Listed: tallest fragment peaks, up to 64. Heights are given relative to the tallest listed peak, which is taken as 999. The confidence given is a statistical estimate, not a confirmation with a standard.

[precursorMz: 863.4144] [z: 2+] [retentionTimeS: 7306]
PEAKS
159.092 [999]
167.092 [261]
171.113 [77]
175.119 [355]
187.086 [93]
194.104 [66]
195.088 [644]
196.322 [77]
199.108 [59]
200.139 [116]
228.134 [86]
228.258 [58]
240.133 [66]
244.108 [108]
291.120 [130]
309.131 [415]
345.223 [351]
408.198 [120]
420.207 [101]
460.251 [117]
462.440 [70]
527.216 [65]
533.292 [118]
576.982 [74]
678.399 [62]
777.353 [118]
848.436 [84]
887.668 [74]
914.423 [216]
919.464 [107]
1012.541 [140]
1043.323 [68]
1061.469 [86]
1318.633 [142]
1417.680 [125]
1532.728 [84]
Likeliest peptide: GHNVGSLFHMADDLGR
Estimated probability: 0.99
Molecular formula: C73H112N24O23S
Backbone bonds with an ion: 9 of 15
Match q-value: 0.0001
Protein match: Dystrophin Dp71b (Dmd, A0A023ZT56)
Protein's organism: Mus musculus
Fragment assignments: 195.088 is b2, 309.131 is b3, 175.119 is y1, 345.223 is y3, 167.092 is a2, 914.423 is y8, 1318.633 is y12, 291.120 is b3-H2O, 1417.680 is y13, 408.198 is b4, 777.353 is y7, 460.251 is y4, 1061.469 is y9, 171.113 is int. LG

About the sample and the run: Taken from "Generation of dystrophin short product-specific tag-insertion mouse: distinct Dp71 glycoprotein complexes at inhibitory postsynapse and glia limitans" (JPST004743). The analysed material came from Mus musculus. The study built a mouse with a hemagglutinin (HA) tag inserted specifically into the short dystrophin product Dp71, to follow native Dp71 expression in the brain. Anti-HA pull-downs were used to find Dp71 binding partners in synaptic and glial complexes. The one run deposited comes from the tag-insertion (transgenic) mouse. Protease: trypsin. Fragmentation was carried out by HCD, with Q Exactive as the instrument.